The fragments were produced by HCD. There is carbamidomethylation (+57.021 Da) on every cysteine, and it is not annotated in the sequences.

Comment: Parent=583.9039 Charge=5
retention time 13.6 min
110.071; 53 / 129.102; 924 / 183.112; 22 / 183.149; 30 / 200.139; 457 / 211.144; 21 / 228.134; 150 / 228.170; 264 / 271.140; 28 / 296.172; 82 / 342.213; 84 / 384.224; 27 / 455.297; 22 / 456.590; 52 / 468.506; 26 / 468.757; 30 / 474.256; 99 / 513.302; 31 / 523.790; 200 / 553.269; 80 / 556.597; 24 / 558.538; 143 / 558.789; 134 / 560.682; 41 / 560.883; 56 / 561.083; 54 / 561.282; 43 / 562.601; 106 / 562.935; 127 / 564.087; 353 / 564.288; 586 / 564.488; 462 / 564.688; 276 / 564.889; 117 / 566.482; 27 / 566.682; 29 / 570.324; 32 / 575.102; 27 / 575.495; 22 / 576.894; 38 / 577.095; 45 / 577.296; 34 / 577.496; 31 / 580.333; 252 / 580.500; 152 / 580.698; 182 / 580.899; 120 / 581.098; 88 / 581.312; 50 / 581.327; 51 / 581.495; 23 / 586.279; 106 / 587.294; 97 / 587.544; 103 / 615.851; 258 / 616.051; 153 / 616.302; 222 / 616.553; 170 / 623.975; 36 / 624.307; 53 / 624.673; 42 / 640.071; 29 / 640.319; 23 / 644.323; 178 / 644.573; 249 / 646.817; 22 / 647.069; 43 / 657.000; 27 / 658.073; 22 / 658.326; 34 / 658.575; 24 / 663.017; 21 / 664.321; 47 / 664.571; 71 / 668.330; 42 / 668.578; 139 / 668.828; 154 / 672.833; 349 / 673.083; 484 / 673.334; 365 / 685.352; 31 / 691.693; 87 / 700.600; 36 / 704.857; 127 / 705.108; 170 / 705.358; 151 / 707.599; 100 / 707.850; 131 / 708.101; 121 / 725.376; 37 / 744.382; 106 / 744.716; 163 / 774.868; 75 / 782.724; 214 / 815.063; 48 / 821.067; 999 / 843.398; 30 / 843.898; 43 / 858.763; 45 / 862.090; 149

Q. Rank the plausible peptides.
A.
- VKNIDDGTSDRPYSHALVAGIDRYPR, probability 99%

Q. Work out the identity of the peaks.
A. 821.07 is y22+++ | 564.29 is y25^5 M+1 | 564.49 is y25^5 M+2 | 564.09 is y25^5 | 564.69 is y25^5 M+3 | 228.17 is b2+ | 615.85 is y11++ | 580.33 is y10++ | 782.72 is y21+++ | 523.79 is y9++ | 580.70 is parent-NH3^5 M+1 | 744.72 is y20+++ M+1 | 580.50 is parent-NH3^5 | 228.13 is int(VAG) | 562.94 is b15+++ M+1 | 580.90 is parent-NH3^5 M+2 | 562.60 is b15+++ | 586.28 is b16+++ | 744.38 is y20+++ | 474.26 is y8++ | 581.10 is parent-NH3^5 M+3 | 691.69 is y18+++ | 342.21 is b3+ | 296.17 is y4++ | 774.87 is b14++ | 624.31 is b17+++ M+1 | 110.07 is Imm-H | 456.59 is y12+++ | 858.76 is y23+++ | 843.90 is b15++ M+1 | 668.33 is b6-NH3+ | 725.38 is y19+++ | 623.98 is b17+++ | 570.32 is b5+ | 685.35 is b6+ | 843.40 is b15++ | 657.00 is b18+++ | 455.30 is b4+ | 211.14 is b2-NH3+